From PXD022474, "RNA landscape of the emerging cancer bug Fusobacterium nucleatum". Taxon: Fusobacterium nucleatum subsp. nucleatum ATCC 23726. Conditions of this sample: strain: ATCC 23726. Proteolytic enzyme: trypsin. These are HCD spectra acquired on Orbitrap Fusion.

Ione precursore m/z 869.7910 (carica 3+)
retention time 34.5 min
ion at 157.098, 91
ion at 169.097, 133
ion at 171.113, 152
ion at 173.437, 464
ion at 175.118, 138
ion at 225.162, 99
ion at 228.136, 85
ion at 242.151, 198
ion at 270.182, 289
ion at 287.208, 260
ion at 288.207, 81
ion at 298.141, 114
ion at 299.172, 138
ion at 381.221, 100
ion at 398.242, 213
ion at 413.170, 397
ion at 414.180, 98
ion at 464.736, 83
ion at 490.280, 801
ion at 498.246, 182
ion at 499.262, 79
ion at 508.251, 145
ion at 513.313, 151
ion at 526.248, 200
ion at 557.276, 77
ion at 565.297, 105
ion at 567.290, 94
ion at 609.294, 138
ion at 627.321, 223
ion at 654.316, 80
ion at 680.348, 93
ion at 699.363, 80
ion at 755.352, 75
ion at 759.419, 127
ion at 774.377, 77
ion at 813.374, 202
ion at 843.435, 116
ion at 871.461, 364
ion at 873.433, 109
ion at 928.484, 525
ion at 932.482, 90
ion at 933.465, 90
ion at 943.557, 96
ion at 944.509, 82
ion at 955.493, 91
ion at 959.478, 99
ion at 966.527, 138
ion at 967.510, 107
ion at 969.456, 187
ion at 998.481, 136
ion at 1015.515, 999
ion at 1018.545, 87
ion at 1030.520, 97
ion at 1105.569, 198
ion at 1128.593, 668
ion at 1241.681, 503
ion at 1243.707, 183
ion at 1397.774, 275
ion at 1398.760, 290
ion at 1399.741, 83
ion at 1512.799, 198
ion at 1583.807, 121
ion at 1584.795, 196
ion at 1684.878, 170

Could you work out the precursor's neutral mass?
2606.351 Da, from (m/z − 1.00728) × 3.

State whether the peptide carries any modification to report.
No modifications to list.

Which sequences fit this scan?
VGLQPAEDLTADGVIISGPFHPAFR
Confidence in the match: very strong, 99%

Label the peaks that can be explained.
b2: 157.098
PA internal: 169.097
GL internal: 171.113
y1: 175.118
LQ internal: 242.151
b3: 270.182
PAE internal: 298.141
GLQ internal: 299.172
b4: 398.242
PAED internal: 413.170
y8^2: 464.736
y4: 490.280
y9-H2O^2: 499.262
y9^2: 508.251
PAEDL internal: 526.248
y7: 871.461
y8: 928.484
y9-NH3: 998.481
y9: 1015.515
y21^2: 1105.569
y10: 1128.593
y11: 1241.681
y13: 1397.774
y14: 1512.799
y15: 1583.807
y16: 1684.878

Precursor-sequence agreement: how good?
From the calculated m/z, 869.7904, an error of +0.7 ppm follows.

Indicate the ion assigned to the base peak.
At m/z 1015.515: y9, corresponding to the last 9 residues (SGPFHPAFR), charge 1+.

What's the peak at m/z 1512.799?
The m/z 1512.799 peak is y14, meaning the last 14 residues (DGVIISGPFHPAFR), charge 1+.

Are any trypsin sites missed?
No.